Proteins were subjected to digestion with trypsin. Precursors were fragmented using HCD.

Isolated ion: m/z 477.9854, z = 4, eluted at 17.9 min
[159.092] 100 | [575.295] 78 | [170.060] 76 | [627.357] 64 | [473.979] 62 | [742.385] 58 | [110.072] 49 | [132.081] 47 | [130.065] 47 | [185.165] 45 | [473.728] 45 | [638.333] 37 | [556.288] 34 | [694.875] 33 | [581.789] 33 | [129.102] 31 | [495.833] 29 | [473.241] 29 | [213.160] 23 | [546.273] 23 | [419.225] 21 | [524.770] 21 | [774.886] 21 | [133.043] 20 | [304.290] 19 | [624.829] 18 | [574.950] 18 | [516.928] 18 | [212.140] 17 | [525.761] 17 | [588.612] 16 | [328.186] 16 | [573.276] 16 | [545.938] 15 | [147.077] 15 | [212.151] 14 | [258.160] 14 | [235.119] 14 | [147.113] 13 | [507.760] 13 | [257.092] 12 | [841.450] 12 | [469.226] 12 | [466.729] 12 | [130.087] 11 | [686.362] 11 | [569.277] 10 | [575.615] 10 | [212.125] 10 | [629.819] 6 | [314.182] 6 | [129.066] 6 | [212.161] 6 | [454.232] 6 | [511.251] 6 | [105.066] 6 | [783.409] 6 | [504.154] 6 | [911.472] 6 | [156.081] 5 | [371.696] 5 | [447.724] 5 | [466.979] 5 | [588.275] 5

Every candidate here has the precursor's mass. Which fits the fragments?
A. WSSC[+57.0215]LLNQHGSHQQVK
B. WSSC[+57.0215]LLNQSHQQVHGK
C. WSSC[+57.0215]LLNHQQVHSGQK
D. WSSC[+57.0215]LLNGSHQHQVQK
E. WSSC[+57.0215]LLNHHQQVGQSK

C
Matching the b and y ions to the spectrum gives 11 for A, 11 for B, 14 for C, 10 for D and 12 for E.

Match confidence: 99%
Ions assigned: 110.072 -> imm(H), 129.102 -> y1-H2O, 130.087 -> y1-NH3, 133.043 -> imm(C(cam)), 147.113 -> y1, 159.092 -> imm(W), 314.182 -> y3-H2O, 419.225 -> y4, 447.724 -> y8-NH3^2, 473.728 -> precursor-NH3^4, 473.979 -> precursor-NH3^4+i, 516.928 -> y13^3, 524.770 -> y9^2, 545.938 -> y14^3, 546.273 -> y14^3+i, 556.288 -> y5, 573.276 -> y10-NH3^2, 574.950 -> y15^3, 581.789 -> y10^2, 588.275 -> b15^3, 629.819 -> y11-NH3^2, 638.333 -> y11^2, 686.362 -> y12-NH3^2, 694.875 -> y12^2, 774.886 -> y13^2, 783.409 -> y7, 911.472 -> y8